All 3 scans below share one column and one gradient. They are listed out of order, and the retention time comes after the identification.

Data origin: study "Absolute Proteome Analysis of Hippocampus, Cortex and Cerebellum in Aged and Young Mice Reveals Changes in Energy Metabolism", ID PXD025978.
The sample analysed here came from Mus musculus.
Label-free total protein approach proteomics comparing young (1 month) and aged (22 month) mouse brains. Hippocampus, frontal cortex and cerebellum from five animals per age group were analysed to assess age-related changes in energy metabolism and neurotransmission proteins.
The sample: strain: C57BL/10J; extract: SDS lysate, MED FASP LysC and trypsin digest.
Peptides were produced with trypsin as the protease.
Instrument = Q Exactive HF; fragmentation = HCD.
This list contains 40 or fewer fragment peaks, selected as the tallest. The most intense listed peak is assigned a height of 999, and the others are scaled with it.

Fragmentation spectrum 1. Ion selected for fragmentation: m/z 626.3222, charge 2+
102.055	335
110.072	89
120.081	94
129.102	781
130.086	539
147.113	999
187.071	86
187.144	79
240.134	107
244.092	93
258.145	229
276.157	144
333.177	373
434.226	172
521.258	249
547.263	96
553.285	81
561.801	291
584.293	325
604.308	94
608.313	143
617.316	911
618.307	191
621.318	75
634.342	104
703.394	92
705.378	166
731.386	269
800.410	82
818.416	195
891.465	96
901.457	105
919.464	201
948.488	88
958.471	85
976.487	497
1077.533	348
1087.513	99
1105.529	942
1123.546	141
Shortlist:
1) ENFRALSTGEK: almost certain
What each peak is:
  102.055 a1
  120.081 imm. F
  129.102 y1-18
  130.086 y1-17
  147.113 y1
  187.071 int GE
  244.092 b2
  258.145 y2-18
  276.157 y2
  333.177 y3
  434.226 y4
  521.258 y5
  547.263 b4
  553.285 y10-17(2+)
  561.801 y10(2+)
  617.316 p-18(2+)
  618.307 b5
  634.342 y6
  703.394 a6
  705.378 y7
  731.386 b6
  800.410 b7-18
  818.416 b7
  891.465 a8
  901.457 b8-18
  919.464 b8
  948.488 a9
  958.471 b9-18
  976.487 b9
  1077.533 a10
  1087.513 b10-18
  1105.529 b10
Eluted at 38.0 min

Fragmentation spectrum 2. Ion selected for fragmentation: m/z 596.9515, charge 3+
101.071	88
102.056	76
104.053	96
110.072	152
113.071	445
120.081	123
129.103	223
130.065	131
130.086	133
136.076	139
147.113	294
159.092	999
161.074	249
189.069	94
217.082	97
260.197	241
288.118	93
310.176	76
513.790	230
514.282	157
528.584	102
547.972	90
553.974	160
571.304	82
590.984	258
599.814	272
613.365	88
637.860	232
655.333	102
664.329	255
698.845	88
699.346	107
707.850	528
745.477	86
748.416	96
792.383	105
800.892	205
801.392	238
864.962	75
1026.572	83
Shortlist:
1) GMWSEGN[Deamidated]GSHTIRDLK: almost certain
What each peak is:
  102.056 imm. E
  104.053 imm. M
  110.072 imm. H
  129.103 y1-18
  130.086 y1-17
  147.113 y1
  159.092 imm. W
  161.074 a2
  189.069 b2
  217.082 int SE
  260.197 y2
  513.790 y9(2+)
  571.304 y10(2+)
  599.814 y11(2+)
  655.333 y12-18(2+)
  664.329 y12(2+)
  698.845 y13-18(2+)
  699.346 y13-18(2+) isotope
  707.850 y13(2+)
  792.383 y14-17(2+)
  800.892 y14(2+)
  801.392 y14(2+) isotope
  1026.572 y9
Eluted at 53.0 min

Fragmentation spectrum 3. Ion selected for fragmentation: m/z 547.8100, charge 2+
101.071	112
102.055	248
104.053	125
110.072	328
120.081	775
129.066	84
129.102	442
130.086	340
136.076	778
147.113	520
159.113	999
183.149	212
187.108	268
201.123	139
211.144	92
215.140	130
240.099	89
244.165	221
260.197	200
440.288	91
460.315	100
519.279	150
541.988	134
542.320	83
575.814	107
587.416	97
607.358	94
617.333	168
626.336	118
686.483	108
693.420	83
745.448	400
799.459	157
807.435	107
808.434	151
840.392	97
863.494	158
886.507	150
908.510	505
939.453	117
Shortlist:
1) SVYGLDLSIK: almost certain
What each peak is:
  129.102 y1-18
  130.086 y1-17
  136.076 imm. Y
  147.113 y1
  159.113 a2
  187.108 b2
  201.123 int LS
  260.197 y2
  460.315 y4
  745.448 y7
  908.510 y8
Eluted at 82.8 min